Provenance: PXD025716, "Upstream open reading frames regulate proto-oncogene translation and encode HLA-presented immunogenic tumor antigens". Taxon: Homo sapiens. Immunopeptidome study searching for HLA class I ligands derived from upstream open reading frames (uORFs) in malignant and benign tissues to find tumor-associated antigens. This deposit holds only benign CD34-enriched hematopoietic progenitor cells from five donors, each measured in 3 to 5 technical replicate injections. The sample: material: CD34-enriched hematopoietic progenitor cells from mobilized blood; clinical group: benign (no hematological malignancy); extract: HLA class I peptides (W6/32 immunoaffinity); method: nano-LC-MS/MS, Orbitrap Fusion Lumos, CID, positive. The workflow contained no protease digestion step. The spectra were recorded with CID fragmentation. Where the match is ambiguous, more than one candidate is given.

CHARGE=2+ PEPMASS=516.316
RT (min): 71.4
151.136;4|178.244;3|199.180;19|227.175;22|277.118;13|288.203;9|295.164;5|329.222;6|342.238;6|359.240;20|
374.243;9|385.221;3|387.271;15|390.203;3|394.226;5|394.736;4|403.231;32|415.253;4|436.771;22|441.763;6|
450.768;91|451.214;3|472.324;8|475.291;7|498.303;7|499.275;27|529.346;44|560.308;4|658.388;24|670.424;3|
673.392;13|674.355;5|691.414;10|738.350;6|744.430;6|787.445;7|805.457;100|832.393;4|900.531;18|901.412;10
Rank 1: LLFEGIARI
Match probability: 0.99
Mods: none | Formula: C49H82N12O12 | Calculated mass: 1030.6175 Da | Matched intensity: 75% | From protein: Conserved oligomeric Golgi complex subunit 4 (COG4, Q9H9E3) | Location: 274-282 | Protein's organism: Homo sapiens | Measured neutral mass: 1030.617 Da | Residues the ladder does not order: none
Peaks accounted for: 805.457 y7, 450.768 b8++, 529.346 y5, 403.231 y7++, 658.388 y6, 227.175 b2, 359.240 y3, 199.180 a2, 900.531 b8, 673.392 b6, 277.118 int FE, 288.203 y2, 374.243 b3, 472.324 y4, 787.445 y7-H2O, 441.763 b8-H2O++, 744.430 b7, 394.226 y7-H2O++, 560.308 b5, 390.203 int LFE